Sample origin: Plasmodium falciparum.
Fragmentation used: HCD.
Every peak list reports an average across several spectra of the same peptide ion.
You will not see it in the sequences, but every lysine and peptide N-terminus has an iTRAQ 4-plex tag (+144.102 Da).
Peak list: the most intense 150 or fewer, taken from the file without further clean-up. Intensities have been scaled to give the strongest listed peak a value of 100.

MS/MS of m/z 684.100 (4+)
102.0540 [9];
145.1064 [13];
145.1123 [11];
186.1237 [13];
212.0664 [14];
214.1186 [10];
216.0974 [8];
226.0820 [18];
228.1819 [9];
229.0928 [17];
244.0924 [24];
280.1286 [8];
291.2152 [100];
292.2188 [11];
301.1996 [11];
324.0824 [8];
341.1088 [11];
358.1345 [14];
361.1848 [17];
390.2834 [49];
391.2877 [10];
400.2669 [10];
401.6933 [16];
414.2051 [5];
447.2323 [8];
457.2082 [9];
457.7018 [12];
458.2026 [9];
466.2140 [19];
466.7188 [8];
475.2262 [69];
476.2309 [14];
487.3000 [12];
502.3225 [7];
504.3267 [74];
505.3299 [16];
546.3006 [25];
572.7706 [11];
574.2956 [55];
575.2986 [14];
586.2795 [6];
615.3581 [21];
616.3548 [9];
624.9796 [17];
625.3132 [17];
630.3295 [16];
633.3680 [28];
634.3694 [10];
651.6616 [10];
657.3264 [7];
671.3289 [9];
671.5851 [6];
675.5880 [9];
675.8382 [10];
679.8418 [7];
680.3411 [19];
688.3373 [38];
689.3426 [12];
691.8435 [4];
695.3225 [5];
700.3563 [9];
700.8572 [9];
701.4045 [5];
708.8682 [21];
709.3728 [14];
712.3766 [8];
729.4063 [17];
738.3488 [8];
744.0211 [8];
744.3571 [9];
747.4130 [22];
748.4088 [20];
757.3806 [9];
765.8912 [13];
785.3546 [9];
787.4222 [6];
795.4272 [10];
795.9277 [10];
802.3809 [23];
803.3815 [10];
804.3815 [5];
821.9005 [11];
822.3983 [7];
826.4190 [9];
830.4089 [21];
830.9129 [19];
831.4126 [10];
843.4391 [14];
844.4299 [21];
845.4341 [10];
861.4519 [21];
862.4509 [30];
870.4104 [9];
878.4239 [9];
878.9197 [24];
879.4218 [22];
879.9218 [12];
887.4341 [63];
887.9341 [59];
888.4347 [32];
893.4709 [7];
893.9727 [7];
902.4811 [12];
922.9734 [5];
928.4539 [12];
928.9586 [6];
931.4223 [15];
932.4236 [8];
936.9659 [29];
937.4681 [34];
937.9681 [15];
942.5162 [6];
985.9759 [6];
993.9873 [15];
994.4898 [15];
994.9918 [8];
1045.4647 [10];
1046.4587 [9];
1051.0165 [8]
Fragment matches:
m/z 291.2152: y1
m/z 390.2834: y2
m/z 504.3267: y3
m/z 633.3680: y4
m/z 747.4130: y5
m/z 861.4519: y6
m/z 795.4272: y11++
m/z 361.1848: b2
m/z 475.2262: b3
m/z 574.2956: b4
m/z 688.3373: b5
m/z 802.3809: b6
m/z 931.4223: b7
m/z 1045.4647: b8
m/z 708.8682: b10++
m/z 765.8912: b11++
m/z 830.4089: b12++
m/z 887.4341: b13++
m/z 936.9659: b14++
m/z 993.9873: b15++
m/z 1051.0165: b16++
m/z 487.3000: y3-NH3
m/z 615.3581: y4-H2O
m/z 729.4063: y5-H2O
m/z 843.4391: y6-H2O
m/z 844.4299: y6-NH3
m/z 942.5162: y7-H2O
m/z 893.4709: y13-NH3++
m/z 785.3546: b6-NH3
m/z 700.3563: b10-NH3++
m/z 757.3806: b11-NH3++
m/z 821.9005: b12-NH3++
m/z 878.4239: b13-H2O++
m/z 878.9197: b13-NH3++
m/z 928.4539: b14-NH3++
m/z 447.2323: a3
m/z 546.3006: a4
m/z 679.8418: precursor-NH3++++
m/z 186.1237: int. NV-CO
m/z 214.1186: int. NV
m/z 216.0974: int. EN-CO
m/z 226.0820: int. EN-H2O
m/z 229.0928: int. NN
m/z 244.0924: int. EN
m/z 358.1345: int. NNE
m/z 457.2082: int. ENVN
m/z 630.3295: int. KNEN
m/z 102.0540: E immonium
m/z 145.1064: tag ion
m/z 292.2188: y1 13C
m/z 391.2877: y2 13C
m/z 476.2309: b3 13C
m/z 505.3299: y3 13C
m/z 575.2986: b4 13C
m/z 616.3548: y4-H2O 13C
m/z 634.3694: y4 13C
m/z 689.3426: b5 13C
m/z 700.8572: b10-NH3++ 13C
m/z 709.3728: b10++ 13C
m/z 748.4088: y5 13C
m/z 795.9277: y11++ 13C
m/z 803.3815: b6 13C
m/z 804.3815: b6 13C2
m/z 822.3983: b12-NH3++ 13C
m/z 830.9129: b12++ 13C
m/z 831.4126: b12++ 13C2
m/z 845.4341: y6-NH3 13C
m/z 879.4218: b13-NH3++ 13C
m/z 879.9218: b13-NH3++ 13C2
m/z 887.9341: b13++ 13C
m/z 888.4347: b13++ 13C2
m/z 893.9727: y13-NH3++ 13C
m/z 928.9586: b14-NH3++ 13C
m/z 932.4236: b7 13C
m/z 937.4681: b14++ 13C
m/z 937.9681: b14++ 13C2
m/z 994.4898: b15++ 13C
m/z 994.9918: b15++ 13C2
m/z 1046.4587: b8 13C
Best hit: SENVNNENVKNENVNNENVK (0.99)
Molecular formula: C103[13C]9H185N34[15N]3O42
Calculated mass: 2732.3691 Da
Cleavages seen: 18 of 19
Order taken from the database: S1-E2